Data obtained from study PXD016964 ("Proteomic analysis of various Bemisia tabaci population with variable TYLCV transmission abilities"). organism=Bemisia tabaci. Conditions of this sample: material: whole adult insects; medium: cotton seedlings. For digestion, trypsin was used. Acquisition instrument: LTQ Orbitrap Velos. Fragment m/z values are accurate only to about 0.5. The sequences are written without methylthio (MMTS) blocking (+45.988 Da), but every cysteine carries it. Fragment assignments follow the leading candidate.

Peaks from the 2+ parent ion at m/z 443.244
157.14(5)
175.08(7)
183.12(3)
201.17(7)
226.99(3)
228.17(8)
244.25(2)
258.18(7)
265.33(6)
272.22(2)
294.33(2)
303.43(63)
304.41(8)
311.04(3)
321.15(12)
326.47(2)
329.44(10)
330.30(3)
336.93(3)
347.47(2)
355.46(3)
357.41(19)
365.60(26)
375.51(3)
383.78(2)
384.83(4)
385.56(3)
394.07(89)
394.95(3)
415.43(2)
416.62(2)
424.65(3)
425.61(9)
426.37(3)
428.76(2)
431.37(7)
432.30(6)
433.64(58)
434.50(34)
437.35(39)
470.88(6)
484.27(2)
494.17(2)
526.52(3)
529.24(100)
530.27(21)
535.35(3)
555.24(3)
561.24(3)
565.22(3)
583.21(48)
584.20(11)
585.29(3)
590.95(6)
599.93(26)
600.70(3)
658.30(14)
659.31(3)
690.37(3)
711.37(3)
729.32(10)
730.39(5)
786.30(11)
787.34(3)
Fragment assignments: 175.08 = y1; 228.17 = b3; 365.60 = y6^2; 394.07 = y7^2; 529.24 = y4; 530.27 = y4 isotope; 555.24 = a6; 565.22 = b6-H2O; 583.21 = b6; 584.20 = b6 isotope; 658.30 = y5; 659.31 = y5 isotope; 729.32 = y6; 730.39 = y6 isotope; 786.30 = y7; 787.34 = y7 isotope
Possible peptides:
- VGAEPEKR, probability 0.99
Modifications: none
Theoretical neutral mass: 884.4716 Da
Backbone bonds with an ion: 6 of 7
Protein match: Single-stranded DNA-binding protein, mitochondrial (BEMITA_LOCUS13626, A0A9P0AN63)
Species: Bemisia tabaci
Neutral mass: 884.473 Da
Residues whose order the peaks leave open: P5-E6